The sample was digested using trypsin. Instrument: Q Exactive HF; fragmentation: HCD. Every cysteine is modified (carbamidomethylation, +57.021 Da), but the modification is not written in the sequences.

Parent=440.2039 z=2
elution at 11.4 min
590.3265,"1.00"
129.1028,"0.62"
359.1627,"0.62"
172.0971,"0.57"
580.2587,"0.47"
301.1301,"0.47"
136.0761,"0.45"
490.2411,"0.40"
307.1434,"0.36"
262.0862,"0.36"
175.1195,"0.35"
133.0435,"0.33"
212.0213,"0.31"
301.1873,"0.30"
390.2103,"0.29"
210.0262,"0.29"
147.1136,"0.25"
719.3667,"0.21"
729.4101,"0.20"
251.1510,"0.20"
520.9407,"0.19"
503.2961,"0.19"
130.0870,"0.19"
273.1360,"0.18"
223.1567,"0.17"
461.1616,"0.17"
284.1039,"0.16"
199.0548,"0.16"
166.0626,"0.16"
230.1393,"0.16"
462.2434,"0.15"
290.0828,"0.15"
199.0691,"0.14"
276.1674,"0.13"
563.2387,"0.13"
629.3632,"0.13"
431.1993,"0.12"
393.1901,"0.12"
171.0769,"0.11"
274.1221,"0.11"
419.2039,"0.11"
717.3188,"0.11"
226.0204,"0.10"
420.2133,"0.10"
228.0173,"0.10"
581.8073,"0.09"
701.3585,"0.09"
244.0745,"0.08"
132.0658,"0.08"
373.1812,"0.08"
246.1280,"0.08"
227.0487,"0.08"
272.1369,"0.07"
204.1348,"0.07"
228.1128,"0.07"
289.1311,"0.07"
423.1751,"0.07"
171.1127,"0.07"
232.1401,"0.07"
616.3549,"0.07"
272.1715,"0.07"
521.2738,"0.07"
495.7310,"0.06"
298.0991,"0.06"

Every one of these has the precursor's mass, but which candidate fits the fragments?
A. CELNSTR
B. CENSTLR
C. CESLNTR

It's C: CESLNTR.

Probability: 99%
Marked peaks: 133.04 is a1+ | 175.12 is y1+ | 262.09 is a2+ | 276.17 is y2+ | 290.08 is b2+ | 373.18 is y3-NH3+ | 390.21 is y3+ | 431.20 is precursor-H2O++ | 503.30 is y4+ | 590.33 is y5+ | 701.36 is y6-H2O+ | 719.37 is y6+